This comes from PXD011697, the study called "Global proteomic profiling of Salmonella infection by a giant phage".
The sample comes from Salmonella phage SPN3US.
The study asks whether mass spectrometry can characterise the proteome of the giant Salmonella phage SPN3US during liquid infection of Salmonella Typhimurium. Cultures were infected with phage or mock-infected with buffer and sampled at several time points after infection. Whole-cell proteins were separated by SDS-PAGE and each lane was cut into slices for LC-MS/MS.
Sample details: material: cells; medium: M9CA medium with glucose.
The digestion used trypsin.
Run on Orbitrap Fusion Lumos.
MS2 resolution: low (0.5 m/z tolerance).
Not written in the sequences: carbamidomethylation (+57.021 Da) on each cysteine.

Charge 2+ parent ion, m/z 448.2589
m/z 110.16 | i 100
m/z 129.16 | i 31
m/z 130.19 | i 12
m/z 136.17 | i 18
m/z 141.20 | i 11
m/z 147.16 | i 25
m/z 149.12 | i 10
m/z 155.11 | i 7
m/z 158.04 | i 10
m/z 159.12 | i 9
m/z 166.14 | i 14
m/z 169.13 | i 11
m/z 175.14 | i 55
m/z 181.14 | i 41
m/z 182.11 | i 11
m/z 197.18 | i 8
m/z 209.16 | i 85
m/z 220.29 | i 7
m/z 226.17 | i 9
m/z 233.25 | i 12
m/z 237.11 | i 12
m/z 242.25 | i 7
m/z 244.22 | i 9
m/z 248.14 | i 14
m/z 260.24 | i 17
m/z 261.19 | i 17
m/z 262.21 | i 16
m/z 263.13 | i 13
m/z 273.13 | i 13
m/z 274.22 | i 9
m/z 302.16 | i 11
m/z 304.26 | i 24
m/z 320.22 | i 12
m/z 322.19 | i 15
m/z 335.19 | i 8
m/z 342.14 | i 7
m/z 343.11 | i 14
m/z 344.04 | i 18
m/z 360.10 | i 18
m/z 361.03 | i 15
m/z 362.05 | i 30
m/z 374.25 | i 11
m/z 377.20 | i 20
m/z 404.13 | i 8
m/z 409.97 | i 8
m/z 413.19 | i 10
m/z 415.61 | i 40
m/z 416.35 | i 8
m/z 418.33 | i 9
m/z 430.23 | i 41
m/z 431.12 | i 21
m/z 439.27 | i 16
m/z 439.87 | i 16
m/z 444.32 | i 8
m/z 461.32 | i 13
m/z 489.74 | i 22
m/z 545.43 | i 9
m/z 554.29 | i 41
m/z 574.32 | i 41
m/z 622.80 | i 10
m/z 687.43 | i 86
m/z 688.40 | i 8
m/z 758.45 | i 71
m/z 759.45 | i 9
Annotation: y1 = 175.14; a2 = 181.14; b2 = 209.16; b3-H2O = 304.26; b3 = 322.19; y6-H2O^2 = 335.19; y3-H2O = 342.14; y3 = 360.10; p-H2O^2 = 439.27; y4-NH3 = 444.32; y4 = 461.32; y5 = 574.32; y6 = 687.43; y6 iso1 = 688.40; y7 = 758.45; y7 iso1 = 759.45
Peptide matches:
1. HAIITGQR	near certain, 99%
Mods: none
Elemental formula: C38H66N14O11
Explained intensity: 39%
Cleavages seen: 6 of 7
Observed mass: 894.503 Da